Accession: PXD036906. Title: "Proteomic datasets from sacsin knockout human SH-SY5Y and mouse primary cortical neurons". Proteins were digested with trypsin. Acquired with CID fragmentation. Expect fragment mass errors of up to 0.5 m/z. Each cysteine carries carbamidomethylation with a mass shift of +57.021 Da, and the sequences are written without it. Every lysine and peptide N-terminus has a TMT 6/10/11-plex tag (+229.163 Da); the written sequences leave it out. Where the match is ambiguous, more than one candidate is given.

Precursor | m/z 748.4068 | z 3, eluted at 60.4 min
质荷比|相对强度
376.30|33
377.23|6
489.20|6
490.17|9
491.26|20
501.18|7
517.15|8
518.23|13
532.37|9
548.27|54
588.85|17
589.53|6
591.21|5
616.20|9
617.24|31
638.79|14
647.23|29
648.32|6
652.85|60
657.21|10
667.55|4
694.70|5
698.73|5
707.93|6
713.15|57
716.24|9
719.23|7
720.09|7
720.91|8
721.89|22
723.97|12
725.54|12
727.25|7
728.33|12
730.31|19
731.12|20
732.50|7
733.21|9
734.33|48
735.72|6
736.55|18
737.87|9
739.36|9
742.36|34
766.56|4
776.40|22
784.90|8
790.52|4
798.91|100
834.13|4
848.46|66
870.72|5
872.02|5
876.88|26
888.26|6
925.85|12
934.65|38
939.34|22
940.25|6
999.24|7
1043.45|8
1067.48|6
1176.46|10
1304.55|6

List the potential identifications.
1. RDYSIAAGLQYEVGDK, probability 0.99

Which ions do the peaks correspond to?
y1 376.30
y2 491.26
y3 548.27
y5 776.40
y6 939.34
y7 1067.48
y14++ 872.02
b2 501.18
b8++ 532.37
b9++ 588.85
b10 1304.55
b10++ 652.85
b11++ 734.33
b12++ 798.91
b13++ 848.46
b14++ 876.88
b15++ 934.65
y12-H2O++ 737.87
b11-H2O++ 725.54
y4 or b3-NH3 647.23
parent-H2O+++ 742.36
y1 iso1 377.23
y6 iso1 940.25